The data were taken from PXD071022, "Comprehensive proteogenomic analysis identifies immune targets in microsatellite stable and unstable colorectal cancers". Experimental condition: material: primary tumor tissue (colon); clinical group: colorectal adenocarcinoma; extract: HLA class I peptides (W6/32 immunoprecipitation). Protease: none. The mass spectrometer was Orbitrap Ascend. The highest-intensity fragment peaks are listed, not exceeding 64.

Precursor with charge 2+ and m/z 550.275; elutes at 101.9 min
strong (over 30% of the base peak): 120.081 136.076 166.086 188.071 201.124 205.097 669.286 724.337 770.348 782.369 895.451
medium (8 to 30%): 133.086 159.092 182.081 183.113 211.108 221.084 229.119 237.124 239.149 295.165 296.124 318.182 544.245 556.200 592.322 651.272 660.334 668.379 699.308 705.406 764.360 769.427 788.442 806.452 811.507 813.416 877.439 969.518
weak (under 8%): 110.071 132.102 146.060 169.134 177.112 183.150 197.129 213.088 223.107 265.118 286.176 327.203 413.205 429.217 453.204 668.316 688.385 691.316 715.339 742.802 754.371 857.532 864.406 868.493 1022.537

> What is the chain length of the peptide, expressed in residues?
It has 9 residues.

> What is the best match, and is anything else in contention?
SHDDTILIW
Match probability: 0.99

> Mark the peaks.
110.071: immonium H
159.092: immonium W
205.097: y1
318.182: y2
556.200: b5
651.272: b6-H2O
669.286: b6
754.371: a7
764.360: b7-H2O
782.369: b7
877.439: b8-H2O
895.451: b8
Probable co-eluting peptide: LHNNLLTYL (2+, m/z 550.81): y1 132.102, y2 295.165, b5 592.322, b6 705.406, b7 806.452, b8 969.518